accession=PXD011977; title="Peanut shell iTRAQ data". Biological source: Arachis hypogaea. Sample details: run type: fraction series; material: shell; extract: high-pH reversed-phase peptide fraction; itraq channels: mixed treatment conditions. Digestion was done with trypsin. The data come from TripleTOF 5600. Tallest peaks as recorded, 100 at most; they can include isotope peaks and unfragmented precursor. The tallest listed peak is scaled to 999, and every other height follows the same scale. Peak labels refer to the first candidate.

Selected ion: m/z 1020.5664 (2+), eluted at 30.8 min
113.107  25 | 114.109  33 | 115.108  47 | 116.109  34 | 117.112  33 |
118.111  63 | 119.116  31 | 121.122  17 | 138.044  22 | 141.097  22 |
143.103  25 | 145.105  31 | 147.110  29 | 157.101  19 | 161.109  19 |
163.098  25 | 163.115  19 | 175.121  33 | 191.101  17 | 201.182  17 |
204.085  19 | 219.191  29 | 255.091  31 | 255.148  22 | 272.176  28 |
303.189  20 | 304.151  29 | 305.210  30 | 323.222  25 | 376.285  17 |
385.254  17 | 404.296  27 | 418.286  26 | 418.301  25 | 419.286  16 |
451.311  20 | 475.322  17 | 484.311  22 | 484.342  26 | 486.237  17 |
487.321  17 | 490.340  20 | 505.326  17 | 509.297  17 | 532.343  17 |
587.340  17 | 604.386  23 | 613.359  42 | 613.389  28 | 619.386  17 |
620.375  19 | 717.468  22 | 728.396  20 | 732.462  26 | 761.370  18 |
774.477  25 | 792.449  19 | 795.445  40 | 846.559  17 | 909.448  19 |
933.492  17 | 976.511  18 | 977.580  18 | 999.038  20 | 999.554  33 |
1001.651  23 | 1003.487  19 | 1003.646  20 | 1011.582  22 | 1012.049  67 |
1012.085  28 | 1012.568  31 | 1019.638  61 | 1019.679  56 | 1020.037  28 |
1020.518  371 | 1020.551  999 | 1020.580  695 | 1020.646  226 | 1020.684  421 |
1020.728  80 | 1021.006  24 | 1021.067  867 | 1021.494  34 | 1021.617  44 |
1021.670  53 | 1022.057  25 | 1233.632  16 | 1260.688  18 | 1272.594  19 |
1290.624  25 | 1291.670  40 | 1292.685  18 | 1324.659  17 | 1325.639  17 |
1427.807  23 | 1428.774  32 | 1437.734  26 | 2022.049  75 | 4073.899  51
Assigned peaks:
175.12	y_1 +R
272.18	y_2 +P
385.25	y_3 +L
613.36	y_5 +EV
728.40	y_6 +D
418.30	b_1 +(itraq8)-I
532.34	b_2 +N
933.49	b_13++
255.15	y_2-NH3
1011.58	p-H2O++
1012.05	p-NH3++
113.11	reporter
114.11	reporter
115.11	reporter
116.11	reporter
117.11	reporter
118.11	reporter
119.12	reporter
121.12	reporter
1012.09	p-H2O++ 13C
Sequence: (itraq8)-INTYVNFRDEVLPR (strong)
Elemental formula: C85[13C]7H146N25[15N]O26
Matched intensity: 10%
Cleavages seen: 7 of 13
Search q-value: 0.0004